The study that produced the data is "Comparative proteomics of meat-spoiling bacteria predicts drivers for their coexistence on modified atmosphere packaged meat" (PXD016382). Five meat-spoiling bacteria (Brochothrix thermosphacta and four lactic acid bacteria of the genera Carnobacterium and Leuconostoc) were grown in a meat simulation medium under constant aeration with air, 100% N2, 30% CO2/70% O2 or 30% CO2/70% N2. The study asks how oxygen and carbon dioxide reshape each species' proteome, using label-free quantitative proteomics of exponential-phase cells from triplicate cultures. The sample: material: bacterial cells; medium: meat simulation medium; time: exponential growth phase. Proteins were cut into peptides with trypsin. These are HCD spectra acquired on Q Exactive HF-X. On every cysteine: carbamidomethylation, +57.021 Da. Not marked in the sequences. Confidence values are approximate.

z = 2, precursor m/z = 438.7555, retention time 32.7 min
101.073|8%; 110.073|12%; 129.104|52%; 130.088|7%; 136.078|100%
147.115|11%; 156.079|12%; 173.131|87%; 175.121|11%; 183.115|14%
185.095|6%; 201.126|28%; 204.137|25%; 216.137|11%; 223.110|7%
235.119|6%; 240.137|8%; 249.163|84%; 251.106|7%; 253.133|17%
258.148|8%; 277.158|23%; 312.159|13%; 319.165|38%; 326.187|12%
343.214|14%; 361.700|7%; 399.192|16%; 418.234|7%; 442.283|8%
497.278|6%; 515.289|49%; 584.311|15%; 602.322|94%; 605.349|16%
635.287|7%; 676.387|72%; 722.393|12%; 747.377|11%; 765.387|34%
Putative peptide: TVAYVPAR (secure, 99%)
Calculated monoisotopic mass: 875.4865 Da
Mass error: +11.3 ppm
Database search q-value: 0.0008
Species: Carnobacterium divergens
Interpreted peaks:
- Imm-Y, 136.078
- a2, 173.131
- y1, 175.121
- b2-H2O, 183.115
- b2, 201.126
- y3-NH3, 326.187
- y3, 343.214
- y4, 442.283
- y5, 605.349
- y6, 676.387